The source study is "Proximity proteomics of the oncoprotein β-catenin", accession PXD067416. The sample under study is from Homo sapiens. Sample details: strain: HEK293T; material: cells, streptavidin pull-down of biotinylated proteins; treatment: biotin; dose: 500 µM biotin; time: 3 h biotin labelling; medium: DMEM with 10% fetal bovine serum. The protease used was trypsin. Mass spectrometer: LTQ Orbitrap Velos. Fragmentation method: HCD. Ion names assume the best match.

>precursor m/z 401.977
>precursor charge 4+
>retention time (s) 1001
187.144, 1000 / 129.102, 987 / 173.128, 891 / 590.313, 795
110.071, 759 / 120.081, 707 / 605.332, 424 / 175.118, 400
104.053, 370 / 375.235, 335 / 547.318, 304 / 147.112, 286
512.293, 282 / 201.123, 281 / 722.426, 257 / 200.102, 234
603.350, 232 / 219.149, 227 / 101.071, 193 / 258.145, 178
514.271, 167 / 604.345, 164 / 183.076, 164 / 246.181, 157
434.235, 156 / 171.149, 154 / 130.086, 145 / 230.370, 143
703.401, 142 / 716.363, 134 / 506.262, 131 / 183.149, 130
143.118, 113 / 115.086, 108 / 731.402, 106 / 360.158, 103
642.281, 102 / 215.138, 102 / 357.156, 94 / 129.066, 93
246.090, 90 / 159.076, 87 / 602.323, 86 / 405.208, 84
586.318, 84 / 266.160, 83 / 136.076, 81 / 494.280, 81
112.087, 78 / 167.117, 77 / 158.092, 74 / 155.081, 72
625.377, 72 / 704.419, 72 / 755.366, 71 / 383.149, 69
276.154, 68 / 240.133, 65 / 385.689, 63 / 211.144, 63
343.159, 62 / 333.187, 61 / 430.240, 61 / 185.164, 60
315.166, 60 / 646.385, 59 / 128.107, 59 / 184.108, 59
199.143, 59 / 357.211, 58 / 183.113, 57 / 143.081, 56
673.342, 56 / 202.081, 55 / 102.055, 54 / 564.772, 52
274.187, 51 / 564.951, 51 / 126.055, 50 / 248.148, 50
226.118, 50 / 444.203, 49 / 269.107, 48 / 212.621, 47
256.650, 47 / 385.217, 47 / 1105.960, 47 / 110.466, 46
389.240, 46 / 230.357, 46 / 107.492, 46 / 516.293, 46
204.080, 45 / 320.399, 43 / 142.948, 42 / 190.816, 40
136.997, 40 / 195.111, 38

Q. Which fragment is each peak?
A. y1 +R = 175.118 | y2 +V = 274.187 | y3 +T = 375.235 | y4 +H = 512.293 | y4²⁺ = 256.650 | y5 +L = 625.377 | y6 +P = 722.426 | b5 = 642.281 | b6²⁺ +K = 385.689 | y1-NH3 = 158.092 | y4-H2O = 494.280 | y6-H2O = 704.419 | b3-NH3 = 357.156 | int NMH = 383.149 | imm. M = 104.053 | imm. H = 110.071 | imm. R-NH3 = 112.087

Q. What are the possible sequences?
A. KMNMHKIPLHTVR
Confidence: confident